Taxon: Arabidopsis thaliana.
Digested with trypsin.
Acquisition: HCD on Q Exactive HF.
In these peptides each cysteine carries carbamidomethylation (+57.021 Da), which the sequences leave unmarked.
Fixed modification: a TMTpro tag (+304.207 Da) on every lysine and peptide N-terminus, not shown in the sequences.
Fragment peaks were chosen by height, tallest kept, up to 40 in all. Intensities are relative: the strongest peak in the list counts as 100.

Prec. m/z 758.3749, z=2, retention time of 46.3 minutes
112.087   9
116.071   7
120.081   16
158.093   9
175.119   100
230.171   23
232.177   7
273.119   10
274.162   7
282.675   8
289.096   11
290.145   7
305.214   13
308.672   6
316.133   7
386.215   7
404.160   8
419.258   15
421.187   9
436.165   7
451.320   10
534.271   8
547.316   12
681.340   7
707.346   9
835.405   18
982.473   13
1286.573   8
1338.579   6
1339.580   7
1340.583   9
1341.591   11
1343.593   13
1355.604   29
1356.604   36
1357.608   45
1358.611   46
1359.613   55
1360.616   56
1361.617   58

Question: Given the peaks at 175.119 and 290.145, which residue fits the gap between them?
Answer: Gap: 115.026 | Match: aspartate (D) | Residue mass: 115.027

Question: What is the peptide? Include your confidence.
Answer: NQCQFIMDR
Estimated probability: 99%

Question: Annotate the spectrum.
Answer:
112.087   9 [Imm-R-NH3]
116.071   7 [none]
120.081   16 [Imm-F]
158.093   9 [y1-NH3]
175.119   100 [y1]
230.171   23 [none]
232.177   7 [none]
273.119   10 [y2-NH3]
274.162   7 [none]
282.675   8 [none]
289.096   11 [none]
290.145   7 [y2]
305.214   13 [cleaved tag]
308.672   6 [none]
316.133   7 [none]
386.215   7 [none]
404.160   8 [y3-NH3]
419.258   15 [b1]
421.187   9 [y3]
436.165   7 [internal-CQF]
451.320   10 [none]
534.271   8 [y4]
547.316   12 [b2]
681.340   7 [y5]
707.346   9 [b3]
835.405   18 [b4]
982.473   13 [b5]
1286.573   8 [none]
1338.579   6 [none]
1339.580   7 [none]
1340.583   9 [none]
1341.591   11 [none]
1343.593   13 [none]
1355.604   29 [none]
1356.604   36 [none]
1357.608   45 [none]
1358.611   46 [none]
1359.613   55 [none]
1360.616   56 [none]
1361.617   58 [none]

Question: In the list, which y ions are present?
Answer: y1, y2, y3, y4 and y5.